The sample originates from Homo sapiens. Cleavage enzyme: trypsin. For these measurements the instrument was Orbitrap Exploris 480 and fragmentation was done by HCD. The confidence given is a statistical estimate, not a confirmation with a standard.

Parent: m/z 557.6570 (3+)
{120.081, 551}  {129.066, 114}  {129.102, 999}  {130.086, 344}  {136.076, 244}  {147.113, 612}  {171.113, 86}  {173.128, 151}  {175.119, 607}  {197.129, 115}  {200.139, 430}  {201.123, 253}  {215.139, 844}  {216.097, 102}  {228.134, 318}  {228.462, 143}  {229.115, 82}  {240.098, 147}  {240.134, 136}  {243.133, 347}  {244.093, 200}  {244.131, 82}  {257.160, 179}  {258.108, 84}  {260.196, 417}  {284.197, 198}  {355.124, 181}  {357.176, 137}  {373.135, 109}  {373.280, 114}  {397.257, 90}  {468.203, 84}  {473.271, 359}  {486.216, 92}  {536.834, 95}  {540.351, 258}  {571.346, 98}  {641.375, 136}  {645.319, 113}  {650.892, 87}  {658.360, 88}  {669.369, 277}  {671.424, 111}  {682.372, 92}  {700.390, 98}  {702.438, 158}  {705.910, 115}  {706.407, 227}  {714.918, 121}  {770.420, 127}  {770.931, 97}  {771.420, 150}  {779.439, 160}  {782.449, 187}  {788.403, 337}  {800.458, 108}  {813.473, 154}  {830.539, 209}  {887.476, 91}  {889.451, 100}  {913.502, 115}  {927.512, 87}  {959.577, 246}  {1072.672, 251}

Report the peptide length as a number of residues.
Residue count: 14.

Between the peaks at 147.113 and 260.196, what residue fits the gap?
A difference of 113.083 is observed; it matches leucine or isoleucine (L/I), residue mass 113.084.

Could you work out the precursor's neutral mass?
Take the m/z, subtract 1.00728, multiply what remains by 3, and you get 1669.949 Da.

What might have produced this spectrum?
LEQDILEKESIILK
Estimated confidence: high

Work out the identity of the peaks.
147.113 -> y1 | 260.196 -> y2 | 373.280 -> y3 | 702.438 -> y6 | 830.539 -> y7 | 959.577 -> y8 | 536.834 -> y9 2+ | 650.892 -> y11 2+ | 714.918 -> y12 2+ | 779.439 -> y13 2+ | 243.133 -> b2 | 486.216 -> b4 | 129.102 -> y1-H2O | 130.086 -> y1-NH3 | 705.910 -> y12-H2O 2+ | 706.407 -> y12-NH3 2+ | 770.931 -> y13-NH3 2+ | 468.203 -> b4-H2O | 215.139 -> a2 | 355.124 -> internal EQD-H2O | 357.176 -> internal QDI | 373.135 -> internal EQD

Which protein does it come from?
Kinesin-like protein KIF20B (KIF20B, Q96Q89), residues 1183 to 1196.

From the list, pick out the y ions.
y1, y2, y3, y6, y7, y8, y9, y11, y12 and y13.